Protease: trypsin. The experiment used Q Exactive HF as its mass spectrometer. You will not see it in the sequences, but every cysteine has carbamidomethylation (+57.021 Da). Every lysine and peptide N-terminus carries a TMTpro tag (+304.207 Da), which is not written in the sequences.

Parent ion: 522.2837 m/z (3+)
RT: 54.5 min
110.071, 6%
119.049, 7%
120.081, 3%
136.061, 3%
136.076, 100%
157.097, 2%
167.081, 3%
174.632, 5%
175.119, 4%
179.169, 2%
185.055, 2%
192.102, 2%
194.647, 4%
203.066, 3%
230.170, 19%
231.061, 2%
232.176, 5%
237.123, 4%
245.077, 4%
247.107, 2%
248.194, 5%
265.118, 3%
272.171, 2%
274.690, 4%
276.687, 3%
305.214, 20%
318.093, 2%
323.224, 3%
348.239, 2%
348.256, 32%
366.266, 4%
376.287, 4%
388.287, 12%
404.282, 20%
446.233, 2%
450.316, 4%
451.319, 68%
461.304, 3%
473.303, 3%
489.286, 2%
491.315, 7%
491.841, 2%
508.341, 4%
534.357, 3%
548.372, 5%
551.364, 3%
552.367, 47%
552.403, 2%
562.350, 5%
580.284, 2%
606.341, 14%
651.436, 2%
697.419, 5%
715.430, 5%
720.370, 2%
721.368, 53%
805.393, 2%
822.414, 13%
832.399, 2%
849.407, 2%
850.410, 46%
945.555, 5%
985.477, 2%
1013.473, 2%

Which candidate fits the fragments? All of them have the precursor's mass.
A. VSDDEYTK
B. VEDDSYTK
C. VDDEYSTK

A, peptide VSDDEYTK. Matches among the b and y ions: 10 for A, 7 for B and 5 for C.

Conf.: 0.99
Identified fragments: 136.076 is Imm-Y, 185.055 is int SD-H2O, 203.066 is int SD, 231.061 is int DD, 237.123 is int YT-CO, 245.077 is int DE, 247.107 is int YT-H2O, 265.118 is int YT, 276.687 is y2++, 305.214 is tag ion, 318.093 is int SDD, 376.287 is a1, 404.282 is b1, 451.319 is y1, 473.303 is b2-H2O, 491.315 is b2, 534.357 is y2-H2O, 552.367 is y2, 606.341 is b3, 697.419 is y3-H2O, 715.430 is y3, 721.368 is b4, 822.414 is a5, 832.399 is b5-H2O, 850.410 is b5, 985.477 is a6, 1013.473 is b6